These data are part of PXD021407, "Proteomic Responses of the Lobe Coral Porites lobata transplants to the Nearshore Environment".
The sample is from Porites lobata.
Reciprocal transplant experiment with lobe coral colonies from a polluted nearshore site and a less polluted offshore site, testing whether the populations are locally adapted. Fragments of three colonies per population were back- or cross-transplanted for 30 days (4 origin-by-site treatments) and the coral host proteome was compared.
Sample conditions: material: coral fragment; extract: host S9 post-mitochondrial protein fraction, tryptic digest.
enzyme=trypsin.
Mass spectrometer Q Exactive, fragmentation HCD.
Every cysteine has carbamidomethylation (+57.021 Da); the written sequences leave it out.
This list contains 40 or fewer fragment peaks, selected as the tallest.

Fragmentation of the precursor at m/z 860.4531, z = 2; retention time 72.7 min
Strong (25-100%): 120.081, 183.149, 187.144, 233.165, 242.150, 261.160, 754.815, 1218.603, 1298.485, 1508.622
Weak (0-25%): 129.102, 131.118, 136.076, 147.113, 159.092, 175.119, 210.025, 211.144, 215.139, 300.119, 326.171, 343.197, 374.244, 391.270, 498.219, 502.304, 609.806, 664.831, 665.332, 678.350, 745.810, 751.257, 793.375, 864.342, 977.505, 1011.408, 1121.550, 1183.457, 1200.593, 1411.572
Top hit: FILQPGGTLDASEMLK (prob. 90%)
Mass error: +0.2 ppm | Explained intensity: 50% | Backbone bonds with an ion: 7 of 15 | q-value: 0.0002 | From protein: Peptidase M3A/M3B catalytic domain-containing protein (PLOB_00015850, A0ABN8RDF0) | Protein's organism: Porites lobata | Residues whose order the peaks leave open: F1-I2, G6-L9, A11-L15
Ions assigned: y12 1218.603, b2 261.160, a2 233.165, int. TL-CO 187.144, int. LQ 242.150, imm. F 120.081, y12++ 609.806, b3 374.244, y1 147.113, y6 678.350, int. TL 215.139, y7 793.375, y1-H2O 129.102, y13-H2O++ iso1 665.332, y12-H2O 1200.593, b4 502.304, y13-H2O++ 664.831, y11 1121.550